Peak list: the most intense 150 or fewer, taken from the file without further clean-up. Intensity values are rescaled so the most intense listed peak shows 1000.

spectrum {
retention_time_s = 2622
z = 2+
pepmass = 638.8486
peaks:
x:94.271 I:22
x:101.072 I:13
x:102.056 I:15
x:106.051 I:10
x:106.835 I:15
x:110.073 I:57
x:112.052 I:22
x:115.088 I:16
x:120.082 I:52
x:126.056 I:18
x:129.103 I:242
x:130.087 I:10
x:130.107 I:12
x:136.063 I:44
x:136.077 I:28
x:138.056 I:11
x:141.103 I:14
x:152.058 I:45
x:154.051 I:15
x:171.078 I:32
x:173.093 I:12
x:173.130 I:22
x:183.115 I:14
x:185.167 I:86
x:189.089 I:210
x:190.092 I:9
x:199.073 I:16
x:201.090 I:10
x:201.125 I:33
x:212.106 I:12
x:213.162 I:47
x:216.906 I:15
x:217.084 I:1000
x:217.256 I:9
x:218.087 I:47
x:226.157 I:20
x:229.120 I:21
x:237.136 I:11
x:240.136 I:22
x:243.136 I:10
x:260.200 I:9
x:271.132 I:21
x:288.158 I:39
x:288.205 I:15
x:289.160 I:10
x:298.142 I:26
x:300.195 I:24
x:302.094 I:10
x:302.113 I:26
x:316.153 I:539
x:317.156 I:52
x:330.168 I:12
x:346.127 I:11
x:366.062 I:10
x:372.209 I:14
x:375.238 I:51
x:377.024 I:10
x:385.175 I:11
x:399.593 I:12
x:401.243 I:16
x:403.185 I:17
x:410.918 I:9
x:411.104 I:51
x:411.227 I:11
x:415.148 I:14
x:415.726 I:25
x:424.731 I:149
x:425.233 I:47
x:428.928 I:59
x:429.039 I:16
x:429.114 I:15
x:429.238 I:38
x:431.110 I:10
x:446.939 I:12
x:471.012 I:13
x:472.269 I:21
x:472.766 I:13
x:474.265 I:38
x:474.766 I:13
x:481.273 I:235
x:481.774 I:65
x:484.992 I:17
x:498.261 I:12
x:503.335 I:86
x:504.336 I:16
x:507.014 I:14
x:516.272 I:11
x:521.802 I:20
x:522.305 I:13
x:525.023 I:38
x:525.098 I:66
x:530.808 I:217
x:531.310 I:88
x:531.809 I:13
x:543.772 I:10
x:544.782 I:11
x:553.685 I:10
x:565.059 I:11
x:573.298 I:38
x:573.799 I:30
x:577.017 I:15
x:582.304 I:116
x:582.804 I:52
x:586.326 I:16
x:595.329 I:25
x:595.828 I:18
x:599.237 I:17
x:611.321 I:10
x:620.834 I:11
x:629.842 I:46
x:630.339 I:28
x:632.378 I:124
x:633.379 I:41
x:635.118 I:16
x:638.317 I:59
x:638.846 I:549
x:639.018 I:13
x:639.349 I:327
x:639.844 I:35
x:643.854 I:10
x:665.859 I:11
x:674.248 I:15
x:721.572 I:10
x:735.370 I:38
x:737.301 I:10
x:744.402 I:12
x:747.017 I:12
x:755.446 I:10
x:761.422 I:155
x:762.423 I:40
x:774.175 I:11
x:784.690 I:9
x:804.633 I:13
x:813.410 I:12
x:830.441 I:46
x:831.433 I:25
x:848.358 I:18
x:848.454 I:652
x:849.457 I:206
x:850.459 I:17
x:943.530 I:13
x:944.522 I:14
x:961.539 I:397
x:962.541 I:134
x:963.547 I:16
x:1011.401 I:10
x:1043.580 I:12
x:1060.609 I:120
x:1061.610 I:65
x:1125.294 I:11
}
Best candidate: SEVLSEEKSRL (prob. 0.99)
PTMs: none
Calculated monoisotopic mass: 1275.6670 Da
Mass error: +12.2 ppm
Bond coverage: 10 of 10
Measured neutral mass: 1275.683 Da
Order taken from the database: none
Peak annotations: 102.06 is imm E, 173.13 is int(LS-CO), 183.12 is int(LS-H2O), 185.17 is int(VL-CO), 189.09 is a2, 190.09 is a2 isotope, 199.07 is b2-H2O, 201.13 is int(LS), 213.16 is int(VL), 217.08 is b2, 218.09 is b2 isotope, 229.12 is int(EV), 288.16 is a3, 288.21 is y2, 289.16 is a3 isotope, 298.14 is b3-H2O, 300.20 is int(VLS), 316.15 is b3, 317.16 is b3 isotope, 330.17 is int(LSE), 346.13 is int(SEE), 372.21 is y6-H2O(2+), 375.24 is y3, 401.24 is a4, 411.23 is b4-H2O, 415.73 is y7-H2O(2+), 424.73 is y7(2+), 425.23 is y7(2+) isotope, 429.24 is b4, 472.27 is y8-H2O(2+), 472.77 is y8-H2O(2+) isotope, 481.27 is y8(2+), 481.77 is y8(2+) isotope, 498.26 is b5-H2O, 503.34 is y4, 504.34 is y4 isotope, 516.27 is b5, 521.80 is y9-H2O(2+), 522.31 is y9-H2O(2+) isotope, 530.81 is y9(2+), 531.31 is y9(2+) isotope, 531.81 is y9(2+) 2nd isotope, 573.30 is b10(2+), 573.80 is b10(2+) isotope, 586.33 is y10-H2O(2+), 595.33 is y10(2+), 595.83 is y10(2+) isotope, 629.84 is p-H2O(2+), 630.34 is p-H2O(2+) isotope, 632.38 is y5, 633.38 is y5 isotope, 638.85 is p(2+), 639.35 is p(2+) isotope, 639.84 is p(2+) 2nd isotope, 761.42 is y6, 762.42 is y6 isotope, 830.44 is y7-H2O, 831.43 is y7-NH3, 848.45 is y7, 849.46 is y7 isotope, 850.46 is y7 2nd isotope, 943.53 is y8-H2O, 944.52 is y8-H2O isotope, 961.54 is y8, 962.54 is y8 isotope, 963.55 is y8 2nd isotope, 1043.58 is y9-NH3, 1060.61 is y9, 1061.61 is y9 isotope

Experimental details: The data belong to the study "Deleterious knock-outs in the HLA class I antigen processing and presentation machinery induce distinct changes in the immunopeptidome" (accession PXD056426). This one is from Homo sapiens. Sample details: strain: HAP1; material: cultured cells; extract: HLA class I immunopeptides (W6/32 immunoprecipitation). A protease was not used on the sample before the peptides were measured. Acquired on Q Exactive HF with HCD.